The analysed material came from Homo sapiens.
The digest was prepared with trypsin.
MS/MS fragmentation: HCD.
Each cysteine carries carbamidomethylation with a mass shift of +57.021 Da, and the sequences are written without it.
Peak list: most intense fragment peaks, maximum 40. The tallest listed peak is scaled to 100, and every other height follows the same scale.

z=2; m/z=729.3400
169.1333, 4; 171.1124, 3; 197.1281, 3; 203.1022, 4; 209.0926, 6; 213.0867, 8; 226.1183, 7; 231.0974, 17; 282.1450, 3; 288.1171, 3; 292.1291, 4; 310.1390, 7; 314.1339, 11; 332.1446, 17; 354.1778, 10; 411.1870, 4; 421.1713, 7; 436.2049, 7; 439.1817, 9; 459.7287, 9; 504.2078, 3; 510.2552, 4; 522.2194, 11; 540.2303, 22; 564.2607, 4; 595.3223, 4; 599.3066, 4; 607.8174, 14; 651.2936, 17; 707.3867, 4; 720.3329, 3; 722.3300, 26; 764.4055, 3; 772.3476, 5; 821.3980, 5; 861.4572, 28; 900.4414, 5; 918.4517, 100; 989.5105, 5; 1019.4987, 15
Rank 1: [Gln->pyro-Glu]-QPTETPVASQSSDK (prob. 99%)
Modifications: cyclisation to pyroglutamate on the N-terminus; Monoisotopic mass: 1456.6682 Da; Precursor error: -1.9 ppm; Explained intensity: 76%; Bond coverage: 9 of 13; Source protein: Cell division cycle-associated protein 3 (CDCA3, Q99618); Taxon: Homo sapiens; Measured neutral mass: 1456.665 Da; Order not fixed by the main ion series: Q1-P2, S11-K14
Peak assignments: 169.1333: internal PV-CO | 171.1124: internal VA | 197.1281: internal PV | 203.1022: internal TE-CO | 209.0926: b(2) | 213.0867: internal TE-H2O | 231.0974: internal TE | 282.1450: a(3) | 292.1291: b(3)-H2O | 310.1390: b(3) | 332.1446: y(3)-NH3 | 411.1870: a(4) | 421.1713: b(4)-H2O | 436.2049: y(4) | 439.1817: b(4) | 459.7287: y(9)++ | 510.2552: y(10)++ | 522.2194: b(5)-H2O | 540.2303: b(5) | 564.2607: y(5) | 651.2936: y(6) | 720.3329: precursor-H2O++ | 722.3300: y(7) | 821.3980: y(8) | 900.4414: y(9)-H2O | 918.4517: y(9) | 1019.4987: y(10)